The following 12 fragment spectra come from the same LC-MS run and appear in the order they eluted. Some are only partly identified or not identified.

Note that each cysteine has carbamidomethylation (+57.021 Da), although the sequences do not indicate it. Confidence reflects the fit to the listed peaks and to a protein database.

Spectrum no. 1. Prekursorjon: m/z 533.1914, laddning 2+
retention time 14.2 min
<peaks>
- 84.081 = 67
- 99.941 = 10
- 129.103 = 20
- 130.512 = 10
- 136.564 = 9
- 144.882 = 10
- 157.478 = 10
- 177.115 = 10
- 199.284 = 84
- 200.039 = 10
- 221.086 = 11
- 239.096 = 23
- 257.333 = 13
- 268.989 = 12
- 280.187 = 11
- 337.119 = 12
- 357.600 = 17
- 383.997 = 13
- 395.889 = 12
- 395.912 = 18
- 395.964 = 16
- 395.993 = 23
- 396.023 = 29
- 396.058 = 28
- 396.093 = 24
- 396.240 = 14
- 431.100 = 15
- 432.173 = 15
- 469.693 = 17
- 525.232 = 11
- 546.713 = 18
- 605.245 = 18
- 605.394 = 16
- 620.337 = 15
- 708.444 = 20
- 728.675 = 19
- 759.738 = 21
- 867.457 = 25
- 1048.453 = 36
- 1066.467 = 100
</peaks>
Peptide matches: no confident match

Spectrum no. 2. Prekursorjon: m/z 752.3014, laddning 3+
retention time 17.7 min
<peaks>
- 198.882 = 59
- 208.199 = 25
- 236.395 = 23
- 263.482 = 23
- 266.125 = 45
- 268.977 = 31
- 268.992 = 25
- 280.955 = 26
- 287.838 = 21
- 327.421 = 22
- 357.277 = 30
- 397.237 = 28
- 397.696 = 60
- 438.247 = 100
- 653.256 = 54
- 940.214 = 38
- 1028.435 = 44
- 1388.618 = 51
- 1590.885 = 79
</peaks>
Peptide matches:
  HQEEESETEEDEEDTPGHK	tentative, 60%
Peak labels: y4 = 438.247 | b2 = 266.125 | b5 = 653.256

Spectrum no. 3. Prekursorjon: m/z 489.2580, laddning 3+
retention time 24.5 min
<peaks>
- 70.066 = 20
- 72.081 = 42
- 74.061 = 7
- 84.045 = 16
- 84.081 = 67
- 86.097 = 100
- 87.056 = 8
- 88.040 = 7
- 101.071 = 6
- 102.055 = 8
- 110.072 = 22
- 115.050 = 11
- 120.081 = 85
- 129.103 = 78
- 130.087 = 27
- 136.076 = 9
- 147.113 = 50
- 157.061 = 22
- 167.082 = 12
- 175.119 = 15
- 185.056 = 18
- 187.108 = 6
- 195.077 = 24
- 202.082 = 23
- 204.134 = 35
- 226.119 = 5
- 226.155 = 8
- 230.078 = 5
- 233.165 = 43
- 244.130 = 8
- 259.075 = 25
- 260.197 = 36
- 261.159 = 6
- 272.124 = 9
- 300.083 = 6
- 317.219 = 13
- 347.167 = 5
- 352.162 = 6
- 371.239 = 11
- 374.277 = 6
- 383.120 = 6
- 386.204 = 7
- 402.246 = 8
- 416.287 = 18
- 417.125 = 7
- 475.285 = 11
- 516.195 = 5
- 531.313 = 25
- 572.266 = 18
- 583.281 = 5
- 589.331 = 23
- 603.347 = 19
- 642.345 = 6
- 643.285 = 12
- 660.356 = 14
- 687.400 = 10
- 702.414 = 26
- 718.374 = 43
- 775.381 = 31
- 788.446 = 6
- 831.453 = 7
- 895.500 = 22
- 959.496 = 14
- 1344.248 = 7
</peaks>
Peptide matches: unidentified

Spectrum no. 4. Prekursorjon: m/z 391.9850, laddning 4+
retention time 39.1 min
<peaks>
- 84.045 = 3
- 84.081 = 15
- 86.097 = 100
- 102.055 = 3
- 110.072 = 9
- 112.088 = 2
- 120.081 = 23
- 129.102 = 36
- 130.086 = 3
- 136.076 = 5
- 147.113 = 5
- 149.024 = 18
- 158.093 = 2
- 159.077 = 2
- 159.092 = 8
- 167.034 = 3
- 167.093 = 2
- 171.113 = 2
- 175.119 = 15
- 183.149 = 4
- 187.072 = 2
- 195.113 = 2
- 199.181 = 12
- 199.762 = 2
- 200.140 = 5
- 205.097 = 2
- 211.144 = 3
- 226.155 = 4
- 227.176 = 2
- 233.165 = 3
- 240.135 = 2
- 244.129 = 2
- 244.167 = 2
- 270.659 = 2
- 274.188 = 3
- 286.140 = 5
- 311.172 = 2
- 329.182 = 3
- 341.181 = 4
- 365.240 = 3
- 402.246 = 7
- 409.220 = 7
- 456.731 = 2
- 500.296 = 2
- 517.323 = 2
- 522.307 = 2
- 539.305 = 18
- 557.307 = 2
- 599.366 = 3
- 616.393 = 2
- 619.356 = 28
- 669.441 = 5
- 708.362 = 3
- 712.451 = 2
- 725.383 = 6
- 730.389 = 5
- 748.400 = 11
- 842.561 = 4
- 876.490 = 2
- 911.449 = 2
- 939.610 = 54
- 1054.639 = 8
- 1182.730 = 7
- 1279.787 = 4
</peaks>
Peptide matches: unassigned
Some peaks fit a peptide that may have been co-isolated: LIAKEPLSFR [z=3] - y1 = 175.119 | b2 = 227.176 | y3 = 409.220 | y4 = 522.307 | y5 = 619.356 | y6 = 748.400 | y7 = 876.490

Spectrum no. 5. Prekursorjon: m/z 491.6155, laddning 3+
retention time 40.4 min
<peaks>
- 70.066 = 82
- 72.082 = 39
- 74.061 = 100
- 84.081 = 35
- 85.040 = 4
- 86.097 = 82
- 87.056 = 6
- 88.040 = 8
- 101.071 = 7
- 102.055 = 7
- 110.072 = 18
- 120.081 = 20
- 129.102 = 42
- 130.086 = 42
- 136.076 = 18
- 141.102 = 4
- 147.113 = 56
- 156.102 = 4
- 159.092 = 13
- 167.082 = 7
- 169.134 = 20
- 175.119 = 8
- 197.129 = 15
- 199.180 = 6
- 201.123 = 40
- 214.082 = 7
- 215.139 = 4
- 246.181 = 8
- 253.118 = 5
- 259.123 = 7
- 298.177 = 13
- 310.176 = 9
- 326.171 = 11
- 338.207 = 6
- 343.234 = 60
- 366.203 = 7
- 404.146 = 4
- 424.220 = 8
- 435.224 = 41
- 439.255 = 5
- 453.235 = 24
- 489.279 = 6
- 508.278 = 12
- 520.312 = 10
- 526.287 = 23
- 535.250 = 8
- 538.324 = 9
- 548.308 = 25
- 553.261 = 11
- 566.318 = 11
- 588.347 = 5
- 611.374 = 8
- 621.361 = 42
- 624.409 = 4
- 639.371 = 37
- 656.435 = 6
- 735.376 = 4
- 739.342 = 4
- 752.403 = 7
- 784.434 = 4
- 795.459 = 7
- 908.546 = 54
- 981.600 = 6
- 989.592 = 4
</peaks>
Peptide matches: not identified

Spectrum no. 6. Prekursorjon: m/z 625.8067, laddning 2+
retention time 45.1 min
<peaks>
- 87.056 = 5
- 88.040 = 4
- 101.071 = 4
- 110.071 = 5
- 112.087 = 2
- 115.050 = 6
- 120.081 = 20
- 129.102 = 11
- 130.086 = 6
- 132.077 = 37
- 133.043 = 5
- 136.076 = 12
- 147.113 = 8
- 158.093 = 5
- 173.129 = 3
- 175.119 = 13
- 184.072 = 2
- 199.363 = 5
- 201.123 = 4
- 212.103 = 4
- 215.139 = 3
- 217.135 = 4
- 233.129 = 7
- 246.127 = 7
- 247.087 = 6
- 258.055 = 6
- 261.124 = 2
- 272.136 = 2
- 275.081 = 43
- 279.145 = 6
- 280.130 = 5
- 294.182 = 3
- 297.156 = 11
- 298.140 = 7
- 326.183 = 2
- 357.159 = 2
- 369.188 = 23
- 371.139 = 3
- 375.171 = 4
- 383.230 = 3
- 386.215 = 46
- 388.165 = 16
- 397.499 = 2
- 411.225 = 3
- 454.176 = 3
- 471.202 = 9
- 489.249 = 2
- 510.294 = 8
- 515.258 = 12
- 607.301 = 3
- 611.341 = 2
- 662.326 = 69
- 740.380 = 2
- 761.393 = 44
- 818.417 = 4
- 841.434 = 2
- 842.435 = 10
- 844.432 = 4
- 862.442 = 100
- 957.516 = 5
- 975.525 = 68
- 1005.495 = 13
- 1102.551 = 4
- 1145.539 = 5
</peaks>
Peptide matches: no confident match

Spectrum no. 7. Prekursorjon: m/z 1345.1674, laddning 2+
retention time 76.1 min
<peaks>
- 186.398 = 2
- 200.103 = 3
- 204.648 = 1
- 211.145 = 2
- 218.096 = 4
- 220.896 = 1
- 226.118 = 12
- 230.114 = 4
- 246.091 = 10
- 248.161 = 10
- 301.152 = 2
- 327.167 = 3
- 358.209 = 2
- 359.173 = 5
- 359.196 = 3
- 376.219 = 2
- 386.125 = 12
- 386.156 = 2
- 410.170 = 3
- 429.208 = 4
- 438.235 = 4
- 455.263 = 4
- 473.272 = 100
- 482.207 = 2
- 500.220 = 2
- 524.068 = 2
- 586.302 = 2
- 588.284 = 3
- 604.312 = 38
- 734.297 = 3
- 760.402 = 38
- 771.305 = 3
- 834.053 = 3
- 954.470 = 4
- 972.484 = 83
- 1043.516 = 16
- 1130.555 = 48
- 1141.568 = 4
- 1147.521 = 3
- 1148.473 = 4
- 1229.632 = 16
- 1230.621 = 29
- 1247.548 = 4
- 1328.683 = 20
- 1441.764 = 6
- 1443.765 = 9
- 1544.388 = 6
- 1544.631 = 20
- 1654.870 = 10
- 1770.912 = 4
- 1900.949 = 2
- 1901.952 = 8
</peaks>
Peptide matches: no peptide assigned
Some peaks fit a peptide that may have been co-isolated: NMITGAAQMDGGVLVVSAPDGVMPQTK [z=2] - b2 = 246.091 | y2 = 248.161 | b3 = 359.173 | y3 = 376.219 | y4 = 473.272 | b6 = 588.284 | y5 = 604.312 | y7 = 760.402 | y9 = 972.484 | y10 = 1043.516 | y11 = 1130.555 | y13 = 1328.683 | y14 = 1441.764 | y19 = 1900.949

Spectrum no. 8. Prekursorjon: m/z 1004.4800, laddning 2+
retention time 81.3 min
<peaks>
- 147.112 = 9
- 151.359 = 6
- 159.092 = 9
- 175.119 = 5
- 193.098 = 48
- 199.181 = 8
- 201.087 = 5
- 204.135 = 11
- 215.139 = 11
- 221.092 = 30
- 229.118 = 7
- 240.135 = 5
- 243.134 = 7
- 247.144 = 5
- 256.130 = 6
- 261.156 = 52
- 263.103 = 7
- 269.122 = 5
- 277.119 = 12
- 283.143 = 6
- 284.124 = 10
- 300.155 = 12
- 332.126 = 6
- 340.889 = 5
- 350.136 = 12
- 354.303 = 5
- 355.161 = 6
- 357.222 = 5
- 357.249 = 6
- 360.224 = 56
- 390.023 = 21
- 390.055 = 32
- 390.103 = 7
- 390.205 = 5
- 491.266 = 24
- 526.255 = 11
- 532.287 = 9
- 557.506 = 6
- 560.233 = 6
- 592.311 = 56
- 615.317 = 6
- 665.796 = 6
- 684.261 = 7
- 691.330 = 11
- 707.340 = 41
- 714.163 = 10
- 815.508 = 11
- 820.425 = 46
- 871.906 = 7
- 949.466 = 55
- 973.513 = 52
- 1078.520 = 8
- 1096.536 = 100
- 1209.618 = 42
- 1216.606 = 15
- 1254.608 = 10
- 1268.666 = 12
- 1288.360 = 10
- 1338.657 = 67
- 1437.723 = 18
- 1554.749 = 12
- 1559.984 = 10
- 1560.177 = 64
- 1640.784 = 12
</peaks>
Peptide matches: no confident match
Some peaks fit a peptide that may have been co-isolated: GYFDSVELFELDTMVGGK [z=2] - y1 = 147.112 | y2 = 204.135 | b2 = 221.092 | y3 = 261.156 | y4 = 360.224 | y5 = 491.266 | y6 = 592.311 | y7 = 707.340 | y8 = 820.425 | y9 = 949.466 | y10 = 1096.536 | y11 = 1209.618 | y12 = 1338.657 | y13 = 1437.723

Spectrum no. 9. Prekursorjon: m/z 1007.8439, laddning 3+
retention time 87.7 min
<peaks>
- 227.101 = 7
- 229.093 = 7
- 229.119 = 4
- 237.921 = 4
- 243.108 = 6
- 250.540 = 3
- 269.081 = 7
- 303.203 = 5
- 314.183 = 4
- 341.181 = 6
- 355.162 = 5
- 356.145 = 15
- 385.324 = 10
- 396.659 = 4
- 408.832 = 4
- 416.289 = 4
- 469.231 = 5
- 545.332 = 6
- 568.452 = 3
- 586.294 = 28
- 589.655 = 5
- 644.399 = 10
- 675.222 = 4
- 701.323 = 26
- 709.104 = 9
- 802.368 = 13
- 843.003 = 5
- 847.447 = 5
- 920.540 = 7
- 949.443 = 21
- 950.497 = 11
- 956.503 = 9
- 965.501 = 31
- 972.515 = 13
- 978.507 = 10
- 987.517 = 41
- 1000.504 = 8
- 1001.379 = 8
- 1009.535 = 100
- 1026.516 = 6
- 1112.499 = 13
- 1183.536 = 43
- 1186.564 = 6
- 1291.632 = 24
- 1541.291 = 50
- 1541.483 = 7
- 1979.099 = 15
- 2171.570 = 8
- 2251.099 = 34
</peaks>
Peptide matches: no peptide assigned

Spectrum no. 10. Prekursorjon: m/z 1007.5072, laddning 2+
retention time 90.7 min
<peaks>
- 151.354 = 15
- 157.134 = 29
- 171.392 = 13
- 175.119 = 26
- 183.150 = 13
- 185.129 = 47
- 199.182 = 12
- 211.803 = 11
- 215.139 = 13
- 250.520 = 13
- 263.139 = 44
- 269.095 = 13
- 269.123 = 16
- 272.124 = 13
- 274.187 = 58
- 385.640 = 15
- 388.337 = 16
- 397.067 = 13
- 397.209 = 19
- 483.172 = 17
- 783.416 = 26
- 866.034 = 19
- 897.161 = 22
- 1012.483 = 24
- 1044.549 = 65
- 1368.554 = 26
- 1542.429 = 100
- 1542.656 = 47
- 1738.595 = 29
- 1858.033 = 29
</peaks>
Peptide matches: unassigned

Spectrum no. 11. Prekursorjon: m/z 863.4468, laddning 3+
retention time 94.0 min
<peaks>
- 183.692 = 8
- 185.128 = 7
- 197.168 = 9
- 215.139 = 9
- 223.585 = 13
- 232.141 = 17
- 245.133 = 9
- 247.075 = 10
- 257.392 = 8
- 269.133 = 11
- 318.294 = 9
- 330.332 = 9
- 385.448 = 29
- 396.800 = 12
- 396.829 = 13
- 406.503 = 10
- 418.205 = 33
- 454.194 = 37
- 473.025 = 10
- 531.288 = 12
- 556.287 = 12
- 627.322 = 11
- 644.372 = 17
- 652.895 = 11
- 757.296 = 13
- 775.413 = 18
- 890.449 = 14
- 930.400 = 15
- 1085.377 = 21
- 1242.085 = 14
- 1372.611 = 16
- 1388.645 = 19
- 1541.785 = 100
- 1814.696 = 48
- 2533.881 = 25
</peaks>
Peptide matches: no confident match

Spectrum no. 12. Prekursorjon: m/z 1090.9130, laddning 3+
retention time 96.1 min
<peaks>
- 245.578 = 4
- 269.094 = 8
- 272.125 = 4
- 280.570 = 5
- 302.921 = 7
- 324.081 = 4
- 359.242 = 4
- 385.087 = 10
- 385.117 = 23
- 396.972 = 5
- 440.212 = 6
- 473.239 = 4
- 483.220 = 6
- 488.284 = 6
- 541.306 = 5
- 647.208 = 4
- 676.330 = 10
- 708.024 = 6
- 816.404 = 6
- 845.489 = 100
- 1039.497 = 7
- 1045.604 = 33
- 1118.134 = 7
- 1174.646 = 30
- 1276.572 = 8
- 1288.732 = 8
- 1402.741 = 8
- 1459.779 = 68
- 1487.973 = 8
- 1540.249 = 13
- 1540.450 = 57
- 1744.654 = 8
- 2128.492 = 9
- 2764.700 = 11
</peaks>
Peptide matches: unknown
Some peaks fit a peptide that may have been co-isolated: AAEQTNPDIVITEIGGTVGDIESLPFIEAIR [z=3] - b3 = 272.125 | y3 = 359.242 | y4 = 488.284 | y7 = 845.489 | y9 = 1045.604 | y10 = 1174.646 | y13 = 1459.779

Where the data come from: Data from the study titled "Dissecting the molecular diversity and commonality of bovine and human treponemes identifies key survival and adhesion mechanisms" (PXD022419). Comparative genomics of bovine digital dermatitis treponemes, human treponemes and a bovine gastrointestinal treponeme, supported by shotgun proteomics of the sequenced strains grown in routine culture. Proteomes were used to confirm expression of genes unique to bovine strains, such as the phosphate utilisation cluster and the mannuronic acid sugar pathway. Sample details: organism: Treponema phagedenis; material: cell pellet. The enzyme used for digestion was trypsin. The instrument used was Q Exactive.